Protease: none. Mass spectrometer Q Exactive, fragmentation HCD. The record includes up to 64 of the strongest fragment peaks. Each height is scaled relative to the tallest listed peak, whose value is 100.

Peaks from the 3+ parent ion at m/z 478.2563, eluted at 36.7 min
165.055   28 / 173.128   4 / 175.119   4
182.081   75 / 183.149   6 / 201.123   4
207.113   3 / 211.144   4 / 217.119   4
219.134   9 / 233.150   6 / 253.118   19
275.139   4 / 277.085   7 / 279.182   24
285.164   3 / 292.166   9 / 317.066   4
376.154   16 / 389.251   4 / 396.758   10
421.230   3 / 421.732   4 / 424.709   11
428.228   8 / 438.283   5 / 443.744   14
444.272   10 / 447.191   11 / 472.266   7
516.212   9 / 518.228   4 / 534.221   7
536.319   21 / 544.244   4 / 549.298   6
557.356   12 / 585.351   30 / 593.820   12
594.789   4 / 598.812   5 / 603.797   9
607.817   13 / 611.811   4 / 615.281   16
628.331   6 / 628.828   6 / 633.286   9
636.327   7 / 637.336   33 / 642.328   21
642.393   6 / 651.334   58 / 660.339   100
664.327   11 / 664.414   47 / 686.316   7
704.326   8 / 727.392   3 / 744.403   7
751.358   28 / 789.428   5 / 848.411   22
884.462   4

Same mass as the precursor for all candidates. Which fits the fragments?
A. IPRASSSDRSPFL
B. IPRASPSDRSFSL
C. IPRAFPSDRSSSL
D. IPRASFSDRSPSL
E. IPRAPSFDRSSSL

Final answer: C, IPRAFPSDRSSSL. Totals of matched b and y ions: 5 for A, 7 for B, 14 for C, 7 for D and 10 for E.

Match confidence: firm
Ions assigned: b3-H2O^2+ 175.119, a2 183.149, y2-H2O 201.123, b2 211.144, y2 219.134, y8^2+ 424.709, b4 438.283, FPSD internal 447.191, PRAF internal 472.266, y5 549.298, a5 557.356, b5 585.351, b11-H2O^2+ 598.812, b11^2+ 607.817, y11^2+ 611.811, b12-H2O^2+ 642.328, b12^2+ 651.334, y12^2+ 660.339, y6 664.327, y7 751.358, y8 848.411, b8 884.462